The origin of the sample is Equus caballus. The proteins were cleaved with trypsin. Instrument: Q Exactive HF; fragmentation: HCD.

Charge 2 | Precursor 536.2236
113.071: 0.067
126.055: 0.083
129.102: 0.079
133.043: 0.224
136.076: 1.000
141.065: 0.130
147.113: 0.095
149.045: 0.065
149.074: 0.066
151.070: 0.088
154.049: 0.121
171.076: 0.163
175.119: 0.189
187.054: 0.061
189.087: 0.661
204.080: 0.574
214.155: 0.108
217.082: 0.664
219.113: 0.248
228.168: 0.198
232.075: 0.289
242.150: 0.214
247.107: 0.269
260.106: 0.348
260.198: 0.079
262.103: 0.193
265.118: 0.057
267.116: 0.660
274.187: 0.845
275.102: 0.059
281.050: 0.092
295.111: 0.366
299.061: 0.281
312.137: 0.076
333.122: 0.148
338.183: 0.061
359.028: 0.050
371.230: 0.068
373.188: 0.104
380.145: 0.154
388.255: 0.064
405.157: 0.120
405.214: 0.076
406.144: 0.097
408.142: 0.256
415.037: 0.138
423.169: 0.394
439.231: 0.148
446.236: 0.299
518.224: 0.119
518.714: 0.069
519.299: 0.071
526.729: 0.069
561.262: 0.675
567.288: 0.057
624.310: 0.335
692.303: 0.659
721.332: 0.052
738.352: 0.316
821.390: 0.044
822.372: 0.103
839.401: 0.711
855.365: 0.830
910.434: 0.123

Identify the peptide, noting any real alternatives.
SEYMDGDVR, high, 99%

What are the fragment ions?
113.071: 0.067 none
126.055: 0.083 none
129.102: 0.079 none
133.043: 0.224 none
136.076: 1.000 imm. Y
141.065: 0.130 none
147.113: 0.095 none
149.045: 0.065 none
149.074: 0.066 none
151.070: 0.088 none
154.049: 0.121 none
171.076: 0.163 none
175.119: 0.189 y1
187.054: 0.061 none
189.087: 0.661 a2
204.080: 0.574 none
214.155: 0.108 none
217.082: 0.664 b2
219.113: 0.248 none
228.168: 0.198 none
232.075: 0.289 none
242.150: 0.214 none
247.107: 0.269 none
260.106: 0.348 none
260.198: 0.079 none
262.103: 0.193 none
265.118: 0.057 none
267.116: 0.660 none
274.187: 0.845 y2
275.102: 0.059 none
281.050: 0.092 none
295.111: 0.366 none
299.061: 0.281 none
312.137: 0.076 none
333.122: 0.148 none
338.183: 0.061 none
359.028: 0.050 none
371.230: 0.068 none
373.188: 0.104 none
380.145: 0.154 b3
388.255: 0.064 none
405.157: 0.120 none
405.214: 0.076 none
406.144: 0.097 none
408.142: 0.256 none
415.037: 0.138 none
423.169: 0.394 none
439.231: 0.148 none
446.236: 0.299 y4
518.224: 0.119 none
518.714: 0.069 none
519.299: 0.071 none
526.729: 0.069 none
561.262: 0.675 y5
567.288: 0.057 none
624.310: 0.335 none
692.303: 0.659 y6
721.332: 0.052 none
738.352: 0.316 none
821.390: 0.044 none
822.372: 0.103 none
839.401: 0.711 none
855.365: 0.830 y7
910.434: 0.123 none

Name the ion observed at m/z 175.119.
The signal at m/z 175.119 corresponds to y1, namely the last residue (R), charge 1+.